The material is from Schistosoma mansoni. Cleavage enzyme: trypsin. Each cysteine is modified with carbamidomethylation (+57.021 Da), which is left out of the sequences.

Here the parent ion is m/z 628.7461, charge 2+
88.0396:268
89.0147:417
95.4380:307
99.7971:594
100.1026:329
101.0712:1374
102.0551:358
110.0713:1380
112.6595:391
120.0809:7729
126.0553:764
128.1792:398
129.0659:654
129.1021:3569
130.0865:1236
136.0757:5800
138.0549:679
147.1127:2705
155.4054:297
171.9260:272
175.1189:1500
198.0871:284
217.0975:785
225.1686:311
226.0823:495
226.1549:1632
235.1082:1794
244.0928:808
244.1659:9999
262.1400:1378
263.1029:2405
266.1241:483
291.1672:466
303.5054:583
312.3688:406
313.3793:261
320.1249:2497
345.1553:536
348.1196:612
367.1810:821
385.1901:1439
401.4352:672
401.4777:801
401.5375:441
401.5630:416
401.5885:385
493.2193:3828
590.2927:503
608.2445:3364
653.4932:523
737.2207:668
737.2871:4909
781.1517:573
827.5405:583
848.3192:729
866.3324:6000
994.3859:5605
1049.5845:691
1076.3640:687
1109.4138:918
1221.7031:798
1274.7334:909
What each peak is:
175.1189	y(1) +R
493.2193	y(4) +ACS
608.2445	y(5) +D
737.2871	y(6) +E
866.3324	y(7) +E
994.3859	y(9) +GA
1109.4138	y(10) +D
263.1029	b(2) +FD
320.1249	b(3) +G
848.3192	y(7)-H2O
235.1082	a(2)
101.0712	internal-GA-CO
129.0659	internal-GA
244.0928	internal-DGA
88.0396	imm. D
102.0551	imm. E
120.0809	imm. F
Best candidate: FDGAEEDACSR
Estimated probability: 0.99
Chemical formula: C49H73N15O22S; Calculated monoisotopic mass: 1255.4775 Da; Share of listed intensity explained: 48%; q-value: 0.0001; Protein match: Transmembrane protein (G4M062); Neutral mass: 1255.478 Da